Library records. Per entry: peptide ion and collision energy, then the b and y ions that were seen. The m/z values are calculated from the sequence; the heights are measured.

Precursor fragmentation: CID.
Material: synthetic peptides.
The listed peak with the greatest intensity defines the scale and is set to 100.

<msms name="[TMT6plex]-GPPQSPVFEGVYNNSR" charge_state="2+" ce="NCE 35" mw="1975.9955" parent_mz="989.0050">
<mz_array>287.1917 376.1939 384.2444 490.2368 609.3558 653.3002 696.3878 752.3686 793.4406 797.3864 809.3900 845.9128 892.5090 938.4326 1039.5774 1085.5011 1168.6200 1184.5695 1225.6415 1281.6222 1324.7098 1368.6543 1487.7732 1496.7129 1593.7656 1601.8162 1690.8184 1715.8590 1802.8911</mz_array>
<intensity_array>5 2 4 4 20 12 26 3 3 5 55 100 19 11 13 19 32 4 9 50 17 23 5 3 12 3 14 1 5</intensity_array>
<annotation>"b1" "y3" "b2" "y4" "b4" "y5" "b5" "y6" "b6" "y14^2" "y7" "y15^2" "b7" "y8" "b8" "y9" "b9" "y10" "b10" "y11" "b11" "y12" "b12" "y13" "y14" "b13" "y15" "b14" "b15"</annotation>
</msms>

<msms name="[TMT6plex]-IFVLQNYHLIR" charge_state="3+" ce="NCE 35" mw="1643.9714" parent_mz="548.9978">
<mz_array>175.1190 269.6766 288.2030 343.2543 351.2083 401.2871 408.2298 472.2591 490.3227 528.8011 538.3460 578.3353 589.3911 622.8531 651.8695 679.3951 701.4093 702.4752 735.9371 815.4523 830.5338 943.5108 944.5767 1056.5948 1107.6400</mz_array>
<intensity_array>9 14 16 6 21 37 11 5 24 17 66 2 100 18 5 25 35 63 8 48 18 17 22 2 8</intensity_array>
<annotation>"y1" "y4^2" "y2" "b1" "y5^2" "y3" "y6^2" "y7^2" "b2" "y8^2" "y4" "y9^2" "b3" "b8^2" "y10^2" "b9^2" "y5" "b4" "b10^2" "y6" "b5" "y7" "b6" "y8" "b7"</annotation>
</msms>

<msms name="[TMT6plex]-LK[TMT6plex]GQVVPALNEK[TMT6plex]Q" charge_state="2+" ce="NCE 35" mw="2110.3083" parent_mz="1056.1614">
<mz_array>343.2543 504.3343 542.3682 626.4131 633.3769 700.5121 747.4199 757.5336 804.4979 860.5039 885.0379 885.5922 931.5410 983.1268 984.6606 1028.5938 1083.7290 1127.6622 1180.7819 1226.7306 1251.8190 1354.7892 1364.9030 1411.8107 1478.9459 1607.9885 1769.0685</mz_array>
<intensity_array>1 13 2 2 5 19 15 7 1 9 15 44 4 86 61 100 75 24 1 10 8 2 11 16 7 13 4</intensity_array>
<annotation>"b1" "y2" "b6^2" "b8^2" "y3" "b2" "y4" "b3" "b11^2" "y5" "y12^2" "b4" "y6" "b12^2" "b5" "y7" "b6" "y8" "b7" "y9" "b8" "y10" "b9" "y11" "b10" "b11" "y12"</annotation>
</msms>

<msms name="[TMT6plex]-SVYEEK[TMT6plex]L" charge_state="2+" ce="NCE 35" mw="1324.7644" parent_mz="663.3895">
<mz_array>317.2022 416.2707 489.3598 505.2920 579.3340 597.8422 618.4024 708.3766 747.4450 837.4192 910.5083 1009.5767</mz_array>
<intensity_array>27 27 45 3 22 100 41 40 25 38 57 28</intensity_array>
<annotation>"b1" "b2" "y2" "y6^2" "b3" "b6^2" "y3" "b4" "y4" "b5" "y5" "y6"</annotation>
</msms>

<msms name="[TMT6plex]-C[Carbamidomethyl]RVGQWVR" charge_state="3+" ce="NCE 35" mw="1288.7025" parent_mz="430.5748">
<mz_array>175.1190 230.6370 274.1874 294.6663 323.1770 351.6996 372.7112 390.2009 415.7289 450.7617 460.2667 508.7685 546.3019 558.3027 588.3253 645.3704 702.3918 744.4152 830.4504 1016.5297</mz_array>
<intensity_array>28 3 25 1 2 5 3 9 30 4 29 100 3 78 10 25 2 10 2 4</intensity_array>
<annotation>"y1" "y3^2" "y2" "y4^2" "y5^2" "b4^2" "y6^2" "b1" "b5^2" "y7^2" "y3" "b6^2" "b2" "b7^2" "y4" "b3" "b4" "y6" "b5" "b6"</annotation>
</msms>

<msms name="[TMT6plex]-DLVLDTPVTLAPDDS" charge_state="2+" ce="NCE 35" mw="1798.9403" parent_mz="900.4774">
<mz_array>345.1971 433.1565 458.2812 504.1936 557.3496 617.2777 670.4337 718.3254 785.4606 817.3938 914.4465 1015.4942 1082.6295 1130.5211 1183.6771 1243.6052 1296.7612 1367.7983</mz_array>
<intensity_array>1 65 2 61 13 4 6 18 8 2 19 6 24 4 8 14 80 100</intensity_array>
<annotation>"b1" "y4" "b2" "y5" "b3" "y6" "b4" "y7" "b5" "y8" "y9" "y10" "b8" "y11" "b9" "y12" "b10" "b11"</annotation>
</msms>

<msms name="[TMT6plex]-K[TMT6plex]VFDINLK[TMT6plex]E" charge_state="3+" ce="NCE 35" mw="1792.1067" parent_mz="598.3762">
<mz_array>294.2177 343.7519 417.2861 474.7996 505.3183 531.3416 554.3160 587.4281 588.3631 618.4024 644.9051 686.4965 732.4453 833.5649 845.5294 948.5919 960.5563 1061.6759 1107.6248 1175.7189 1206.6931 1288.8030</mz_array>
<intensity_array>6 7 10 100 13 14 1 4 12 8 14 1 15 4 34 4 5 1 3 1 2 1</intensity_array>
<annotation>"b1^2" "b2^2" "b3^2" "b4^2" "y2" "b5^2" "y7^2" "b1" "b6^2" "y3" "b7^2" "b2" "y4" "b3" "y5" "b4" "y6" "b5" "y7" "b6" "y8" "b7"</annotation>
</msms>